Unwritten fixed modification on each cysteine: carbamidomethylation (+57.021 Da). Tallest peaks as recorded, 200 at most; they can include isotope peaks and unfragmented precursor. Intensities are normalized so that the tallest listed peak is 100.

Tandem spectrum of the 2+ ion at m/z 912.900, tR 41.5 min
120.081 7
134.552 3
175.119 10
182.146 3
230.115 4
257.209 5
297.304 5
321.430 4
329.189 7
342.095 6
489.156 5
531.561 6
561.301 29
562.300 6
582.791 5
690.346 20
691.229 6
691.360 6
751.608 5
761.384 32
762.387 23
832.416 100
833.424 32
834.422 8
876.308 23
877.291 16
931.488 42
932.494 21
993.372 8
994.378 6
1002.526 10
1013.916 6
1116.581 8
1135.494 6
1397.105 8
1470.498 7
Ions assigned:
y1	175.12
y5	561.30
y6	690.35
y7	761.38
y8	832.42
y9	931.49
y10	1002.53
y11	1116.58
b9	993.37
b3-H2O	342.10
b4-H2O	489.16
b6-H2O	691.23
b8-H2O	876.31
b8-NH3	877.29
imm(F)	120.08
y5 iso1	562.30
y7 iso1	762.39
y8 iso1	833.42
y8 iso2	834.42
y9 iso1	932.49
b9 iso1	994.38
Hits: {"EDDFDSNAVAAESALDR": "99%"}
Elemental formula: C74H113N21O33
Theoretical neutral mass: 1823.7810 Da
Matched intensity: 84%
Backbone bonds with an ion: 8 of 16
Source protein: Ran-binding protein 6 (RANBP6, O60518)
Precursor neutral mass: 1823.785 Da

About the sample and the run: Organism of origin: Homo sapiens. The spectra were recorded with HCD fragmentation.